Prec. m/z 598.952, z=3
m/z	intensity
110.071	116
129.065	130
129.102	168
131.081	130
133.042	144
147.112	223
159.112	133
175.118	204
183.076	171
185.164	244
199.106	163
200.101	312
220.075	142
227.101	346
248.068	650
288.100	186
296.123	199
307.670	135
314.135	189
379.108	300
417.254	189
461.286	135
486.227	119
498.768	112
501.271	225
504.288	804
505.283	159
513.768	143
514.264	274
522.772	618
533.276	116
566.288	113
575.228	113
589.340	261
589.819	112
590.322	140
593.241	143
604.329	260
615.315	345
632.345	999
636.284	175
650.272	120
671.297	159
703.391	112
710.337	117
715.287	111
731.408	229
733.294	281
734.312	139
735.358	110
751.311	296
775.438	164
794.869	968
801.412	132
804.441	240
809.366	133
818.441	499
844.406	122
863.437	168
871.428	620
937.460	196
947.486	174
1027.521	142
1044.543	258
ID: SC(+57.02)MLTGTPESVQSAK(+43.01)R (fairly high, 90%)
Elemental formula: C71H123N23O27S2
Calculated mass: 1793.8400 Da
Bond coverage: 12 of 15
Observed mass: 1793.834 Da
Residues the ladder does not order: S1-C2, L4-T5, A14-K15
Labelled peaks:
imm C(cam): 133.042
y1: 175.118
int. TP: 199.106
a2: 220.075
int. PE: 227.101
b2: 248.068
int. PES-H2O: 296.123
y5-H2O²⁺: 307.670
int. PES: 314.135
b3: 379.108
y3: 417.254
y4: 504.288
y9-H2O²⁺: 513.768
y9-NH3²⁺: 514.264
y9²⁺: 522.772
b5-H2O: 575.228
b5: 593.241
y5-NH3: 615.315
y5: 632.345
b6: 650.272
y6: 731.408
b7-H2O: 733.294
b7: 751.311
y7-NH3: 801.412
y7: 818.441
y8: 947.486
y9-NH3: 1027.521
y9: 1044.543

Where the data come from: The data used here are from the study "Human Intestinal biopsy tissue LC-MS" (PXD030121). Biological source: Homo sapiens. Proteins were cut into peptides with trypsin. Precursors were fragmented using HCD; instrument: Orbitrap Exploris 480.